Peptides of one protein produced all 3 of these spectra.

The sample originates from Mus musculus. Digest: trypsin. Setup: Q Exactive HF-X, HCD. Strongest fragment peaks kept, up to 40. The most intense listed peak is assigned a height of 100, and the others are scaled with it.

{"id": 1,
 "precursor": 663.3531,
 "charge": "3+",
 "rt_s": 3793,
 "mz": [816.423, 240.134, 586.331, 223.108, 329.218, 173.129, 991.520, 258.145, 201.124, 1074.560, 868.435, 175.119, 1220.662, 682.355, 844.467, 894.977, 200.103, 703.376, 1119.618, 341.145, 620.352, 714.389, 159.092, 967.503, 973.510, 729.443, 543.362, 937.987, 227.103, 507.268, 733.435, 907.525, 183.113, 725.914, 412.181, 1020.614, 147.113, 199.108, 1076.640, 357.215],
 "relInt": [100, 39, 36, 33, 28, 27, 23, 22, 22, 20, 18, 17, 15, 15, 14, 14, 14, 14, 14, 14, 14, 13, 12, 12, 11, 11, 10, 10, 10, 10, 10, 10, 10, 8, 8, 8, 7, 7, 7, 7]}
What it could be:
1. LSGVPENATKEEILNAFR - 99%
Ion assignments: a2 at 173.129 | y1 at 175.119 | b2-H2O at 183.113 | internal PE-CO at 199.108 | b2 at 201.124 | internal PE at 227.103 | b3-H2O at 240.134 | b3 at 258.145 | a4 at 329.218 | internal PEN at 341.145 | b4 at 357.215 | internal PENA at 412.181 | y4 at 507.268 | y5 at 620.352 | y12(2+) at 703.376 | y6 at 733.435 | y14(2+) at 816.423 | y7-H2O at 844.467 | y17(2+) at 937.987 | y8-H2O at 973.510 | y8 at 991.520 | y9 at 1119.618 | y10 at 1220.662

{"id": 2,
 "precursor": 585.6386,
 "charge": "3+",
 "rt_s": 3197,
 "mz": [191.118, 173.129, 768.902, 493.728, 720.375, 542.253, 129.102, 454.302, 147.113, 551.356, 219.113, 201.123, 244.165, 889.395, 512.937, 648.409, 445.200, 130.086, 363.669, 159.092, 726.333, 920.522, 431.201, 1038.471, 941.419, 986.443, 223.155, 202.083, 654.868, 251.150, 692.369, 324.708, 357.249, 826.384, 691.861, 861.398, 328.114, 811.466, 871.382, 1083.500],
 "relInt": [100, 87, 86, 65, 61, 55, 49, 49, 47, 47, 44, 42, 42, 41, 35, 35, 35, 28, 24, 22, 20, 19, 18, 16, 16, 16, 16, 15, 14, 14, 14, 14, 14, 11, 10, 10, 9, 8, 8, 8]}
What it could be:
1. FAPGWNRDYPPPPLK - 99%
Ion assignments: y1-H2O at 129.102 | y1-NH3 at 130.086 | y1 at 147.113 | immonium W at 159.092 | a2 at 191.118 | b2 at 219.113 | y6(2+) at 324.708 | y3 at 357.249 | y4 at 454.302 | y13(3+) at 512.937 | y5 at 551.356 | y6 at 648.409 | y11(2+) at 691.861 | y12(2+) at 720.375 | internal PGWNRD at 726.333 | y13(2+) at 768.902 | y7 at 811.466

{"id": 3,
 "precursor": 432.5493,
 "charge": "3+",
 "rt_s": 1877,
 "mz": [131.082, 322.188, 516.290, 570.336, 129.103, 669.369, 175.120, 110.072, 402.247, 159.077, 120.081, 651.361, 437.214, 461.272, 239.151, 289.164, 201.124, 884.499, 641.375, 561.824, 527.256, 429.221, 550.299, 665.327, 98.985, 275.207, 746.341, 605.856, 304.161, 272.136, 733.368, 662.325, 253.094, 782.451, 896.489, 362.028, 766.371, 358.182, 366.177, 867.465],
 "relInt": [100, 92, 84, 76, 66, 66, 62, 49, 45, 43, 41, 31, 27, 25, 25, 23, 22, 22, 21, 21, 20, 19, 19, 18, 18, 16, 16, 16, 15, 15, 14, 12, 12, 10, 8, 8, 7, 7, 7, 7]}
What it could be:
1. GRGSATTDLDFR - 99%
Ion assignments: immonium F at 120.081 | y1 at 175.120 | y2 at 322.188 | b4 at 358.182 | b5 at 429.221 | y3 at 437.214 | y4 at 550.299 | y5 at 665.327 | b8 at 746.341 | y6 at 766.371
Probably mixed in: SAVRPASLNLNR (3+, m/z 433.25): b2 at 159.077 | y2 at 289.164 | y3 at 402.247 | y4 at 516.290 | b7 at 669.369 | b8 at 782.451 | y8 at 884.499

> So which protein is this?
RNA binding motif protein 6 (Rbm6, S4R1W5).

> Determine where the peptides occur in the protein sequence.
FAPGWNRDYPPPPLK (22-36), GRGSATTDLDFR (237-248), LSGVPENATKEEILNAFR (460-477).

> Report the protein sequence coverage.
4% of the protein: 45 of 1118 residues.